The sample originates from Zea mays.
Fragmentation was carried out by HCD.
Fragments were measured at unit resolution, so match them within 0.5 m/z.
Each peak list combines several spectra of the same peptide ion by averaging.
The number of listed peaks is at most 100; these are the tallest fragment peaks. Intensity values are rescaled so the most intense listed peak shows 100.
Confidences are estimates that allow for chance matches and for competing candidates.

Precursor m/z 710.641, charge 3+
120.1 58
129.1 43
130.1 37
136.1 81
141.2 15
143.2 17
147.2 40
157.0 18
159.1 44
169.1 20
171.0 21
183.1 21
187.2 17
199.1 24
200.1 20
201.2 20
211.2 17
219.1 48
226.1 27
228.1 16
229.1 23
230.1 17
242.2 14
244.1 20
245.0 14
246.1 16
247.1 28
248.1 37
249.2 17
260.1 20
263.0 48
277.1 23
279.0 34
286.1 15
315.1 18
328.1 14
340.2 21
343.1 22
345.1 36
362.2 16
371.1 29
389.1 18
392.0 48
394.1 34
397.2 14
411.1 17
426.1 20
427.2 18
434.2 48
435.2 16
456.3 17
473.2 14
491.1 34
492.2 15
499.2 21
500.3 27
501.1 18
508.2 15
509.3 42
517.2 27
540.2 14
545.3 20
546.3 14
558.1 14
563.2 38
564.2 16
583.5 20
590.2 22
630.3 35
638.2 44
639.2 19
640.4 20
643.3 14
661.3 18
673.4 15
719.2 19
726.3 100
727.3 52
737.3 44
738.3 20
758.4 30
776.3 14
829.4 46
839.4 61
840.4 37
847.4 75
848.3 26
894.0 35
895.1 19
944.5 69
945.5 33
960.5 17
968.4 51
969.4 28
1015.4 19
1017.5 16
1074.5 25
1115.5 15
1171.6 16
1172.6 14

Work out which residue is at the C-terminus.
That is lysine (K).

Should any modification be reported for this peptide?
Yes, modified as follows: oxidation on M3 and oxidation on M9.

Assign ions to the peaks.
y1 +K = 147.2, y2 +T = 248.1, y3 +W = 434.2, y4 +E = 563.2, y5 +Y = 726.3, y6 +L = 839.4, y7 +E = 968.4, y8 +M(+15.99) = 1115.5, y8++ = 558.1, b2 +FV = 247.1, b3 +M(+15.99) = 394.1, b4 +D = 509.3, b5 +E = 638.2, b6 +V = 737.3, b8 +YD = 1015.4, b8++ = 508.2, y1-H2O = 129.1, b2-H2O = 229.1, b6-H2O = 719.2, a2 = 219.1, immonium F = 120.1, immonium Y = 136.1, immonium W = 159.1, y3 M+1 = 435.2, y4 M+1 = 564.2, b5 M+1 = 639.2, y5 M+1 = 727.3, b6 M+1 = 738.3, y6 M+1 = 840.4, y7 M+1 = 969.4

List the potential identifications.
FVM(+15.99)DEVYDM(+15.99)ELYEWTK
P(correct): 99%

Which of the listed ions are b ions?
b2, b3, b4, b5, b6 and b8.

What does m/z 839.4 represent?
m/z 839.4 = y6; the last 6 residues (LYEWTK), charge 1+.

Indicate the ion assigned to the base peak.
Assignment for m/z 726.3: y5, i.e. the last 5 residues (YEWTK), charge 1+.

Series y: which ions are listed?
y1, y2, y3, y4, y5, y6, y7 and y8.